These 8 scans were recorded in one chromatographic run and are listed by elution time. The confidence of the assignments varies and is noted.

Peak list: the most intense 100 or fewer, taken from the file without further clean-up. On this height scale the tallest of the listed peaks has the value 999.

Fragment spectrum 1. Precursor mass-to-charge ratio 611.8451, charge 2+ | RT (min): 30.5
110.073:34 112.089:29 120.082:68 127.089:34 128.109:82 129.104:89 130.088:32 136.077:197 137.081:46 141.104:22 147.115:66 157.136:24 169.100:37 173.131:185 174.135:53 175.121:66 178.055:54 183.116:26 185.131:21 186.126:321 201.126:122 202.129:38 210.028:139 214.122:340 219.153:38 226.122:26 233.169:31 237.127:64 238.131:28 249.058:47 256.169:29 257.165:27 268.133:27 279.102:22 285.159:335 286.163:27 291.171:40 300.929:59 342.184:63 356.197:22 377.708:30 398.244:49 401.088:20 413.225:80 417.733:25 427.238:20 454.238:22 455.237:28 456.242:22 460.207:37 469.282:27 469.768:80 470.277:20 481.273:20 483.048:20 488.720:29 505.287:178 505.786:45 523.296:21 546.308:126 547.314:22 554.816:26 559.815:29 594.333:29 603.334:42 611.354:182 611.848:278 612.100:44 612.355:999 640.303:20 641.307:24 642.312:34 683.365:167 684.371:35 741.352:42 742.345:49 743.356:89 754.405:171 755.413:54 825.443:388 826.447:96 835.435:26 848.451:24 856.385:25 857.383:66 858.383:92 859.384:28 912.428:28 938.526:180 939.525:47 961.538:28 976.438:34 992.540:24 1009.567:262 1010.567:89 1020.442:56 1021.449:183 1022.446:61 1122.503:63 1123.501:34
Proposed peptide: NVAIAAHGNSLR (leaning)
Matched peaks: imm H 110.073, imm R-NH3 112.089, int. AI-CO 157.136, int. SL-CO 173.131, int. SL-CO isotope 174.135, y1+ 175.121, int. SL-H2O 183.116, int. AI 185.131, a2+ 186.126, int. SL 201.126, int. SL isotope 202.129, b2+ 214.122, int. AIA 256.169, a3+ 257.165, b3-NH3+ 268.133, b3+ 285.159, b3+ isotope 286.163, y6++ 342.184, y7++ 377.708, b4+ 398.244, y8++ 413.225, b5+ 469.282, y9++ 469.768, y10++ 505.287, y10++ isotope 505.786, b6-NH3+ 523.296, y5+ 546.308, y5+ isotope 547.314, y11++ 554.816, p-NH3++ 603.334, p++ 611.848, y6+ 683.365, y6+ isotope 684.371, y7+ 754.405, y7+ isotope 755.413, y8+ 825.443, y8+ isotope 826.447, b9+ 848.451, y9+ 938.526, y9+ isotope 939.525, y10-NH3+ 992.540, y10+ 1009.567, y10+ isotope 1010.567

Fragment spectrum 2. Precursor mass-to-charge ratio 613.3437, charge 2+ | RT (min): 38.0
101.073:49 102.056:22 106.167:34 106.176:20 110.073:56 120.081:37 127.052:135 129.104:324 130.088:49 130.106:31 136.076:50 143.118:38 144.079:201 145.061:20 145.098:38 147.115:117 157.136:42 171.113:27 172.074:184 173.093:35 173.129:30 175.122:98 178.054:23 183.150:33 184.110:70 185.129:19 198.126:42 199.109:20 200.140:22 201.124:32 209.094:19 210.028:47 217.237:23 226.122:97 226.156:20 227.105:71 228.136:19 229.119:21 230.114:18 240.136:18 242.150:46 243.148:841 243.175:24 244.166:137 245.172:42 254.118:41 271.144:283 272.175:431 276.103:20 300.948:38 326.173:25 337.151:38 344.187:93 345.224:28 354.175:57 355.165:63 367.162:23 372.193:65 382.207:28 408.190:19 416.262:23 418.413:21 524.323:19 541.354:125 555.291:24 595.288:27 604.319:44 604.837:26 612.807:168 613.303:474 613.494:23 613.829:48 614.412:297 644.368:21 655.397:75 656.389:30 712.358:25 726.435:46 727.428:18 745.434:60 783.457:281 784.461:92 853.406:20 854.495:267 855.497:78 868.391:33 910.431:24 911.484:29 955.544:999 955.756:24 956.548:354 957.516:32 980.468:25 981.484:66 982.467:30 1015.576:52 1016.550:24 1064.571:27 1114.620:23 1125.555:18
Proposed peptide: (cam)-NVTAGANPVGIR (fairly confident)
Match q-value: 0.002
Matched peaks: int. GI-CO 143.118, a1+ 144.079, int. TA-CO 145.098, int. GI 171.113, b1+ 172.074, int. TA 173.093, y1+ 175.122, a2+ 243.148, b2-NH3+ 254.118, b2+ 271.144, b3-NH3+ 355.165, b3+ 372.193, y5-NH3+ 524.323, y5+ 541.354, p-NH3++ 604.837, y6+ 655.397, y7+ 726.435, y8+ 783.457, y8+ isotope 784.461, y9+ 854.495, y9+ isotope 855.497, y10+ 955.544, y10+ isotope 956.548

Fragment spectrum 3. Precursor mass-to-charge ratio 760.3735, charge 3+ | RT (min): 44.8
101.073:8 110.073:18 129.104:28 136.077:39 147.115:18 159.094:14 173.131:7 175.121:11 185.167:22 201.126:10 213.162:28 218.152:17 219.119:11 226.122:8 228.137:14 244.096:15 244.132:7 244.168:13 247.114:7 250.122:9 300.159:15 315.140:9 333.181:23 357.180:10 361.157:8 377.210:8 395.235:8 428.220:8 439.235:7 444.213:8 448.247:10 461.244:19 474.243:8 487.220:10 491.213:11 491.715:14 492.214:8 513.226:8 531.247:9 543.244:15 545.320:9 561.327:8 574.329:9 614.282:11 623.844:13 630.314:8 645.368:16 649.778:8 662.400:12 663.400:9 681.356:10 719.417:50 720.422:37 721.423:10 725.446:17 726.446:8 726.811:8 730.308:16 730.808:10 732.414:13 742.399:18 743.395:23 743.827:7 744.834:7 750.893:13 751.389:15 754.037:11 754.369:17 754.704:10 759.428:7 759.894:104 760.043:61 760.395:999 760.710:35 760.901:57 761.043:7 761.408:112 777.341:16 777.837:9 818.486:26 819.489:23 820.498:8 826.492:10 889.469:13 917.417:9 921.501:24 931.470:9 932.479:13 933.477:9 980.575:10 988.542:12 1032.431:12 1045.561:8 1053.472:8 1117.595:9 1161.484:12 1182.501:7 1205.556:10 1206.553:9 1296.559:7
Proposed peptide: RINILDTPGHEDFSEDTYR as its M+1 isotope (fairly confident)
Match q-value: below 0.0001
Matched peaks: imm H 110.073, imm Y 136.077, y1+ 175.121, y3+ 439.235, b11++ 623.844, y10++ 649.778, b12++ 681.356, b6+ 725.446, b6+ isotope 726.446, y12++ 726.811, p-H2O+++ 754.037, p-NH3+++ 754.369, p-NH3+++ isotope 754.704, p+++ 760.043, y13++ 777.341, y13++ isotope 777.837, b7+ 826.492, y7+ 917.417, b9+ 980.575, y8+ 1032.431, y9+ 1161.484

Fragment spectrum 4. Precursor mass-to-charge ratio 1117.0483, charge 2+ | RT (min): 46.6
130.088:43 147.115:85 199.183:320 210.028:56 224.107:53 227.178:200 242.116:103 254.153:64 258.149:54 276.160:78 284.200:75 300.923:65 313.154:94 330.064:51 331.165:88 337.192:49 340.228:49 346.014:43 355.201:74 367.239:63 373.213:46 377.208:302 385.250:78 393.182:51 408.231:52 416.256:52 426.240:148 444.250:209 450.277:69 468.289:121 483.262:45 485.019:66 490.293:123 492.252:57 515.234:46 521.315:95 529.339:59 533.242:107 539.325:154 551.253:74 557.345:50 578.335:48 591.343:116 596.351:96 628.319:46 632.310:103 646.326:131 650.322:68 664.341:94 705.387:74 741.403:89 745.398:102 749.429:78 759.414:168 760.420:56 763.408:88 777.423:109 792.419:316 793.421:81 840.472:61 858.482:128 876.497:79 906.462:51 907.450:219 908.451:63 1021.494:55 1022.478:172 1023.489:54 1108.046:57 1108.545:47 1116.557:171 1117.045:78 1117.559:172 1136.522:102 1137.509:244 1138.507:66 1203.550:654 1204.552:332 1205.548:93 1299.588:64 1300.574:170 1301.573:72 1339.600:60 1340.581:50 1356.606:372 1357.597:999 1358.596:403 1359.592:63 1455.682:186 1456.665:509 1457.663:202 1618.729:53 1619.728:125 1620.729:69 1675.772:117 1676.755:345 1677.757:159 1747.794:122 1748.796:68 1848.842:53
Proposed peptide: LIGTTAGYVGYDDN(deam)SNTLTEK (confident)
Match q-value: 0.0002
Matched peaks: y1-NH3+ 130.088, y1+ 147.115, a2+ 199.183, b2+ 227.178, y2-H2O+ 258.149, y2+ 276.160, b3+ 284.200, int. GTTA 331.165, b4-H2O+ 367.239, int. IGTT 373.213, y3+ 377.208, b4+ 385.250, int. TAGY 393.182, b5-H2O+ 468.289, y4+ 490.293, b6-H2O+ 539.325, y5+ 591.343, b7-H2O+ 596.351, y6+ 705.387, a8+ 749.429, b8-H2O+ 759.414, b8-H2O+ isotope 760.420, b8+ 777.423, y7+ 792.419, y7+ isotope 793.421, b9-H2O+ 858.482, b9+ 876.497, y8+ 907.450, y8+ isotope 908.451, y9+ 1022.478, y9+ isotope 1023.489, p-H2O++ 1108.046, p-H2O++ isotope 1108.545, p++ 1117.045, y10+ 1137.509, y10+ isotope 1138.507, y11+ 1300.574, y11+ isotope 1301.573, y12+ 1357.597, y12+ isotope 1358.596, y12+ 2nd isotope 1359.592, y13+ 1456.665, y13+ isotope 1457.663, y14+ 1619.728, y14+ isotope 1620.729, y15+ 1676.755, y15+ isotope 1677.757, y16+ 1747.794, y16+ isotope 1748.796, y17+ 1848.842

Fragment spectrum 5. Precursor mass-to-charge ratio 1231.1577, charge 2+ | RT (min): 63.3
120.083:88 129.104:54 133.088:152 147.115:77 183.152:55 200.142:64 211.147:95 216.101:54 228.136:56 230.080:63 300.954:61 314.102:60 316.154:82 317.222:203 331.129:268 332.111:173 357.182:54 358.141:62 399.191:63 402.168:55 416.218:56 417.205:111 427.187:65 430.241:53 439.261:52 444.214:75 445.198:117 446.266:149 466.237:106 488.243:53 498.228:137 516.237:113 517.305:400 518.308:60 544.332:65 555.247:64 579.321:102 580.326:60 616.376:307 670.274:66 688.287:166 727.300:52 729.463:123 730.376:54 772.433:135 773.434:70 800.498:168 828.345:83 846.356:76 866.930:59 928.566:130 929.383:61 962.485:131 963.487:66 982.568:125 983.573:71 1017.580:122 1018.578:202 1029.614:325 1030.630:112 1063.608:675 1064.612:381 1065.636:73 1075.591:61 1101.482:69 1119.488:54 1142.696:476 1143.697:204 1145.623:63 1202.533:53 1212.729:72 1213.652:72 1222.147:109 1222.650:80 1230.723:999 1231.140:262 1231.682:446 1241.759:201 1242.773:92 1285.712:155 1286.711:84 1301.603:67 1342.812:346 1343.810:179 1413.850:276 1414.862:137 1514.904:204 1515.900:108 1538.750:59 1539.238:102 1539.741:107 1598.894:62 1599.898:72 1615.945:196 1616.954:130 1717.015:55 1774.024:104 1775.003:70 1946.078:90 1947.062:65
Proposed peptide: TN(deam)DIAGDGTTTATVLTQAIVAEGLK (leaning)
Matched peaks: y1-H2O+ 129.104, y1+ 147.115, int. GDG 230.080, b3-H2O+ 314.102, y3+ 317.222, int. GDGT 331.129, b3+ 332.111, int. DIAG 357.182, a4+ 417.205, b4-H2O+ 427.187, b4+ 445.198, y4+ 446.266, a5+ 488.243, b5-H2O+ 498.228, b5+ 516.237, y5+ 517.305, y5+ isotope 518.308, b6-H2O+ 555.247, y6+ 616.376, b7-H2O+ 670.274, b7+ 688.287, b8-H2O+ 727.300, y7+ 729.463, y8+ 800.498, b9-H2O+ 828.345, b9+ 846.356, y9+ 928.566, y10+ 1029.614, b12-H2O+ 1101.482, b12+ 1119.488, y11+ 1142.696, y11+ isotope 1143.697, b13-H2O+ 1202.533, p-H2O++ 1222.147, p-H2O++ isotope 1222.650, y12+ 1241.759, y12+ isotope 1242.773, b14-H2O+ 1301.603, y13+ 1342.812, y13+ isotope 1343.810, y14+ 1413.850, y14+ isotope 1414.862, y15+ 1514.904, y15+ isotope 1515.900, y16+ 1615.945, y16+ isotope 1616.954, y17+ 1717.015, y18+ 1774.024, y20+ 1946.078

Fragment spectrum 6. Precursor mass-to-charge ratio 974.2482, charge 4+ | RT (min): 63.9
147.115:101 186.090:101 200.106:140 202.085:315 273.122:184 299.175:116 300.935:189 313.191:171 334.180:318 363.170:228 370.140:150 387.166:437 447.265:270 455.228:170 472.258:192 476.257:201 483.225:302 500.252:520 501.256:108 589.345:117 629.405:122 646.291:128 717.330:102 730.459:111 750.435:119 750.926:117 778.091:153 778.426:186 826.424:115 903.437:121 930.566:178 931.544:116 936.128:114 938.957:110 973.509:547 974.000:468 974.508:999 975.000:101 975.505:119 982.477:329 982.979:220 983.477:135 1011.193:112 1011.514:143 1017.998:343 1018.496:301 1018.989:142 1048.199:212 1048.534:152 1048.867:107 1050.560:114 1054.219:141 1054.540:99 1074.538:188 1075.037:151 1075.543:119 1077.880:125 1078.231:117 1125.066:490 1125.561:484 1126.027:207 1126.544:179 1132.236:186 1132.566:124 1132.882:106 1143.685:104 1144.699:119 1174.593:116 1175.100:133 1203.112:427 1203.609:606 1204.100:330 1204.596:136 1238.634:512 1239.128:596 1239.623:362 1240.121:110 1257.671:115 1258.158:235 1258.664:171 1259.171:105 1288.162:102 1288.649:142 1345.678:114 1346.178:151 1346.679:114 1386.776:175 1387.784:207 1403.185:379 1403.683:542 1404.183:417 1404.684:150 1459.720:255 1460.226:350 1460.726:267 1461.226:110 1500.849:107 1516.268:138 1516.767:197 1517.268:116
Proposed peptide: SNANIYAQLIDDVAGVTLASASSHDTEVSGTKTEQATK as its M+1 isotope (confident)
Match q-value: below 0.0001
Matched peaks: y1+ 147.115, int. NA 186.090, int. AQ 200.106, b2+ 202.085, b3+ 273.122, int. ANI 299.175, int. AQL 313.191, int. YAQ 363.170, b4-NH3+ 370.140, b4+ 387.166, y4+ 447.265, a5+ 472.258, int. IYAQ 476.257, b5-NH3+ 483.225, b5+ 500.252, b5+ isotope 501.256, b6-NH3+ 646.291, b7-NH3+ 717.330, y17++ 903.437, y18++ 938.957, p++++ 974.000, y19++ 982.477, y19++ isotope 982.979, y19++ 2nd isotope 983.477, y30+++ 1011.193, y20++ 1017.998, y20++ isotope 1018.496, y10+ 1050.560, y21++ 1074.538, y21++ isotope 1075.037, y21++ 2nd isotope 1075.543, y22++ 1125.066, y22++ isotope 1125.561, y23++ 1174.593, y23++ isotope 1175.100, y24++ 1203.112, y24++ isotope 1203.609, y24++ 2nd isotope 1204.100, y24++ 3rd isotope 1204.596, y25++ 1238.634, y25++ isotope 1239.128, y25++ 2nd isotope 1239.623, y25++ 3rd isotope 1240.121, y26++ 1288.162, y27++ 1345.678, y27++ isotope 1346.178, y27++ 2nd isotope 1346.679, y28++ 1403.185, y28++ isotope 1403.683, y28++ 2nd isotope 1404.183, y28++ 3rd isotope 1404.684, y29++ 1459.720, y29++ isotope 1460.226, y29++ 2nd isotope 1460.726, y29++ 3rd isotope 1461.226, y30++ 1516.268, y30++ isotope 1516.767, y30++ 2nd isotope 1517.268

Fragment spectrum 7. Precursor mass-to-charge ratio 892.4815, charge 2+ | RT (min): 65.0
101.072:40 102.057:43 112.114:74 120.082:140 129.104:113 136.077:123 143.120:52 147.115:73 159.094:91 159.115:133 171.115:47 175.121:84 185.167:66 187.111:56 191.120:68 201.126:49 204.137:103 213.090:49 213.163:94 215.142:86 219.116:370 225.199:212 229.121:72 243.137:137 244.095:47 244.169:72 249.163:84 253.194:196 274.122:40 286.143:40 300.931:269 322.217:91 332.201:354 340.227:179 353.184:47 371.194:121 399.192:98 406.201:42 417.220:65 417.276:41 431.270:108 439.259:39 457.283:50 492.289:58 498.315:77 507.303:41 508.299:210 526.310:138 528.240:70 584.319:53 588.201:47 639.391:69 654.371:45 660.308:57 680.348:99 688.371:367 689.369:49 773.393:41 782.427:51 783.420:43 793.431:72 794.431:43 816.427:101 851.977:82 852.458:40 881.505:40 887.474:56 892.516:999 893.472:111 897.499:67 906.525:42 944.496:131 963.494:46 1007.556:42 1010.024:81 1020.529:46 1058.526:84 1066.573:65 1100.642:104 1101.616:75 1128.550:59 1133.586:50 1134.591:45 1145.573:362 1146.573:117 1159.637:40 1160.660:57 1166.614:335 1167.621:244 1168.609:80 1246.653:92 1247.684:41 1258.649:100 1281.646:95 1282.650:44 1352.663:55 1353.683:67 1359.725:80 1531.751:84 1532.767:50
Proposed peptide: (+26)-ILSWLSNGAQPSETVR (fairly confident)
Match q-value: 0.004
Matched peaks: imm Q 101.072, imm E 102.057, a1+ 112.114, imm W 159.094, y1+ 175.121, a2+ 225.199, b2+ 253.194, b3-H2O+ 322.217, b3+ 340.227, a4+ 498.315, b4-H2O+ 508.299, b4+ 526.310, b5+ 639.391, y6+ 688.371, y6+ isotope 689.369, y7+ 816.427, y8+ 887.474, b8+ 897.499, y9+ 944.496, y10+ 1058.526, y11-NH3+ 1128.550, y11+ 1145.573, y11+ isotope 1146.573, y12+ 1258.649, y14+ 1531.751, y14+ isotope 1532.767

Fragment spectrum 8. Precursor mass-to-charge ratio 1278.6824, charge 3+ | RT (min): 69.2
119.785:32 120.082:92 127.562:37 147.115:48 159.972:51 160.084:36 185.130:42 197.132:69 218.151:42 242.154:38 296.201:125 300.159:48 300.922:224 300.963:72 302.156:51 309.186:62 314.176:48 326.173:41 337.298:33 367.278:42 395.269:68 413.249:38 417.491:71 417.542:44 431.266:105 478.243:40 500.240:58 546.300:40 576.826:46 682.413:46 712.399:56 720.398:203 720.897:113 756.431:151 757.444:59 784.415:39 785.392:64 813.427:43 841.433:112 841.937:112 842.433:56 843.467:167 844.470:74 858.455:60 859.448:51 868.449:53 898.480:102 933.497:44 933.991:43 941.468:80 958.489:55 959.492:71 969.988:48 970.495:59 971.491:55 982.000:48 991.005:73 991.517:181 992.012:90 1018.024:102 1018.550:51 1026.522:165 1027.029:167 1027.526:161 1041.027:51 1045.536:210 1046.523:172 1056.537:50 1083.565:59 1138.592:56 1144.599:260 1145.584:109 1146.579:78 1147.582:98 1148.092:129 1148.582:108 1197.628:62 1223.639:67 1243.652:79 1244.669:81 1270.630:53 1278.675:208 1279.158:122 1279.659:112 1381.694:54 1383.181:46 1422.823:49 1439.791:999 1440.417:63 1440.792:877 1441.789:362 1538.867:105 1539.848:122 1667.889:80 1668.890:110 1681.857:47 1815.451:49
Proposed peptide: GIMLTGGGALLHGM(ox)DQLLADALEVPVVVSDSPLDNVAK as its M+2 isotope (fairly confident)
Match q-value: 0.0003
Protein's organism: Leuconostoc gelidum
Matched peaks: y1+ 147.115, int. AL 185.130, int. VP 197.132, y2+ 218.151, int. QL 242.154, int. VPV 296.201, int. LAD 300.159, b3+ 302.156, int. ALE 314.176, int. EVP 326.173, int. VPVV 395.269, y4+ 431.266, y5+ 546.300, y14++ 720.398, y14++ isotope 720.897, y7+ 756.431, b17++ 841.433, b17++ isotope 841.937, b17++ 2nd isotope 842.433, y8+ 843.467, y8+ isotope 844.470, b19++ 933.497, b19++ isotope 933.991, y9-NH3+ 941.468, y9+ 958.489, y9+ isotope 959.492, b20-H2O++ 982.000, b20++ 991.005, b21-NH3++ 1018.024, b21++ 1026.522, b21++ isotope 1027.029, b21++ 2nd isotope 1027.526, y10+ 1045.536, b23-H2O++ 1138.592, y11+ 1144.599, b23++ 1147.582, b23++ isotope 1148.092, y12+ 1243.652, y14+ 1439.791, y14+ isotope 1440.792, y14+ 2nd isotope 1441.789, y15+ 1538.867, y16+ 1667.889, y16+ isotope 1668.890, b17+ 1681.857

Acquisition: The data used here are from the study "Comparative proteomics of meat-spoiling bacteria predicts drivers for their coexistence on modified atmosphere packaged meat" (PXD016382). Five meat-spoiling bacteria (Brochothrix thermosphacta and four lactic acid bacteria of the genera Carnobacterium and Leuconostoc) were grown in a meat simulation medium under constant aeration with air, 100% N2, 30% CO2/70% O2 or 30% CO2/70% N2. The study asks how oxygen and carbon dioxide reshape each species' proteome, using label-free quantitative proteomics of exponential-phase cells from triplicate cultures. The sample: material: bacterial cells; medium: meat simulation medium; time: exponential growth phase. Enzyme: trypsin. MS2 spectra: HCD, acquired on Q Exactive HF-X.